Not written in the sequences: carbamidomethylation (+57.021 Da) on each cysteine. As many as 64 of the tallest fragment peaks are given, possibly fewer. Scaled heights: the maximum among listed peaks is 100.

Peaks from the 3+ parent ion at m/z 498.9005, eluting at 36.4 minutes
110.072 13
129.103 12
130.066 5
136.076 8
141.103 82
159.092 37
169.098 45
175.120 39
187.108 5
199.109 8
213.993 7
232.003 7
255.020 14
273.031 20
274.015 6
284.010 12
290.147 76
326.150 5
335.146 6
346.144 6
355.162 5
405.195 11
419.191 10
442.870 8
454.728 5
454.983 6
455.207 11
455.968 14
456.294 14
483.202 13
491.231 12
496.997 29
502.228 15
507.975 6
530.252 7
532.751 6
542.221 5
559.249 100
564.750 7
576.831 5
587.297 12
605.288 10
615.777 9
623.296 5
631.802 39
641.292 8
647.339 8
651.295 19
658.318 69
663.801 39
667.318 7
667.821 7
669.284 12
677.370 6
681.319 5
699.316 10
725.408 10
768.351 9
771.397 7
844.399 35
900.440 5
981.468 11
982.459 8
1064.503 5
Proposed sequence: PAPTM(ox)HWVGPDDR
Posterior probability: 99%
Other candidates: nothing close
Molecular formula: C65H95N19O20S; Calculated monoisotopic mass: 1493.6721 Da; Precursor mass error: +5.0 ppm; Intensity explained: 72%; Cleavages seen: 10 of 12
Ion assignments:
110.072 13 H immonium
129.103 12 ?
130.066 5 ?
136.076 8 ?
141.103 82 a2+
159.092 37 W immonium
169.098 45 b2+
175.120 39 y1+
187.108 5 ?
199.109 8 internal PT
213.993 7 ?
232.003 7 ?
255.020 14 ?
273.031 20 ?
274.015 6 ?
284.010 12 ?
290.147 76 y2+
326.150 5 b6++
335.146 6 ?
346.144 6 internal PTM(ox)
355.162 5 ?
405.195 11 ?
419.191 10 b7++
442.870 8 y11+++
454.728 5 ?
454.983 6 ?
455.207 11 ?
455.968 14 ?
456.294 14 ?
483.202 13 internal PTM(ox)H
491.231 12 y8++
496.997 29 ?
502.228 15 y4+
507.975 6 ?
530.252 7 ?
532.751 6 y9-CH4SO++
542.221 5 y5-NH3+
559.249 100 y5+
564.750 7 y9++
576.831 5 ?
587.297 12 b6-CH4SO+
605.288 10 ?
615.777 9 ?
623.296 5 a6+
631.802 39 y11-CH4SO++
641.292 8 y6-NH3+
647.339 8 ?
651.295 19 b6+
658.318 69 y6+
663.801 39 y11++
667.318 7 y12-CH4SO++
667.821 7 y12-CH4SO++ iso1
669.284 12 internal PTM(ox)HW
677.370 6 ?
681.319 5 ?
699.316 10 y12++
725.408 10 ?
768.351 9 internal PTM(ox)HWV
771.397 7 ?
844.399 35 y7+
900.440 5 ?
981.468 11 ?
982.459 8 ?
1064.503 5 ?

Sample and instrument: The sample was taken from Homo sapiens. Fragmentation = HCD.